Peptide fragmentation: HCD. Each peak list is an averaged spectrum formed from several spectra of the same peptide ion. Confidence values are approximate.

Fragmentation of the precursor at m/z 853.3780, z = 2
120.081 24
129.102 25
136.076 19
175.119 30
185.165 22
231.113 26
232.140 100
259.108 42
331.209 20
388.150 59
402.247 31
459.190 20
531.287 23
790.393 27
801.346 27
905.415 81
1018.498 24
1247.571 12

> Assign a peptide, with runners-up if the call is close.
Q[-17.0265]FEADNIDQMEAVGR - confident

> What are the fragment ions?
175.119 = y1; 232.140 = y2; 331.209 = y3; 402.247 = y4; 531.287 = y5; 790.393 = y7; 905.415 = y8; 1018.498 = y9; 1247.571 = y11; 259.108 = b2; 388.150 = b3; 459.190 = b4; 801.346 = b7; 231.113 = a2; 120.081 = imm(F)